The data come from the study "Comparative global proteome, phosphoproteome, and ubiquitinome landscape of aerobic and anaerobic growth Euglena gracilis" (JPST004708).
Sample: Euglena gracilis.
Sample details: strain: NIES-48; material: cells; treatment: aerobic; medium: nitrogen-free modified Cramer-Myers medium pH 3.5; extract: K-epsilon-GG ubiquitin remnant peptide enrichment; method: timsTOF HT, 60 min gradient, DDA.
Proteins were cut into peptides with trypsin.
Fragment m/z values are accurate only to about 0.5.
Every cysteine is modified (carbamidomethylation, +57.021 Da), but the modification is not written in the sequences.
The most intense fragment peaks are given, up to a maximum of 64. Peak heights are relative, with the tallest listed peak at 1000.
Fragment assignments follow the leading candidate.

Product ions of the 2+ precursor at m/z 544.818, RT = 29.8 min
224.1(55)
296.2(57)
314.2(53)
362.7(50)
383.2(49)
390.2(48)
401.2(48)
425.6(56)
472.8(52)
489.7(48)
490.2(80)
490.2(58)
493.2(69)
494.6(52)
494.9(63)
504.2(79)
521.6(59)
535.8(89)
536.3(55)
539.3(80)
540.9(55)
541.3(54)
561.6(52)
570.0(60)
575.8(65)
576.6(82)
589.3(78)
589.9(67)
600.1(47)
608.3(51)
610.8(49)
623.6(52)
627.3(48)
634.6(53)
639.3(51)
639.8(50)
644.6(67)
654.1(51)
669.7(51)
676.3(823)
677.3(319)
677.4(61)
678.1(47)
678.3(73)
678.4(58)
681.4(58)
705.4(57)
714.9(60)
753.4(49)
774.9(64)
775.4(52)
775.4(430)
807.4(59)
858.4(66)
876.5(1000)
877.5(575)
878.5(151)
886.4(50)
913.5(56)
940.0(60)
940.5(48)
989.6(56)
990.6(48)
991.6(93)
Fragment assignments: 490.2 y4 | 589.3 y5 +V | 676.3 y6 +S | 775.4 y7 +V | 876.5 y8 +T | 989.6 y9 +I | 314.2 b3 +VIT | 858.4 y8-H2O | 296.2 b3-H2O | 535.8 prec-H2O++ | 677.3 y6 13C | 877.5 y8 13C
Candidate: VITVSVISDR, 99%
Modified residues: none
Calculated monoisotopic mass: 1087.6237 Da
Share of listed intensity explained: 54%
Cleavages seen: 6 of 9
Order not shown by the fragments: I7-R10